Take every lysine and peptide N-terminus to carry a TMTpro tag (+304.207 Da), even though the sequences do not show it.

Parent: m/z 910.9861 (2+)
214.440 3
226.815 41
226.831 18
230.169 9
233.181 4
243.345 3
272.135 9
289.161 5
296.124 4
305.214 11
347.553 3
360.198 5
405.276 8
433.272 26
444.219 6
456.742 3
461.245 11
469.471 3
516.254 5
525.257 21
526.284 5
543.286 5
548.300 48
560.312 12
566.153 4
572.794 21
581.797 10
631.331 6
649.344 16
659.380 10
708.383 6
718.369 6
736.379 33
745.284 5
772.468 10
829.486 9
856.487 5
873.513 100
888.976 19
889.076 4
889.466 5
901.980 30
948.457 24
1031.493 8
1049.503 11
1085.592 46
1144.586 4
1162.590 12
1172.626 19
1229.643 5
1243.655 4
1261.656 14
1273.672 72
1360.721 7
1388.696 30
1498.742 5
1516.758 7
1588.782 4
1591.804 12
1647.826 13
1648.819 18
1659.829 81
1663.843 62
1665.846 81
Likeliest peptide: QDTSPDTLVVTANR
Probability correct: 0.99
Matched intensity: 56% | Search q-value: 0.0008 | Specificity: one end was not made by the enzyme | Residues the ladder does not order: P5-D6, N13-R14
Annotation: 272.135 (y2-NH3), 289.161 (y2), 305.214 (cleaved tag), 360.198 (y3), 405.276 (a1), 433.272 (b1), 444.219 (y4-NH3), 461.245 (y4), 526.284 (PDTLV internal), 543.286 (y5-NH3), 548.300 (b2), 560.312 (y5), 631.331 (b3-H2O), 649.344 (b3), 659.380 (y6), 708.383 (a4), 718.369 (b4-H2O), 736.379 (b4), 772.468 (y7), 856.487 (y8-NH3), 873.513 (y8), 901.980 (precursor-H2O²⁺), 948.457 (b6), 1031.493 (b7-H2O), 1049.503 (b7), 1085.592 (y10), 1144.586 (b8-H2O), 1162.590 (b8), 1172.626 (y11), 1243.655 (b9-H2O), 1261.656 (b9), 1273.672 (y12), 1360.721 (b10), 1388.696 (y13)

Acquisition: The digest was prepared with trypsin. Acquired on Orbitrap Fusion Lumos.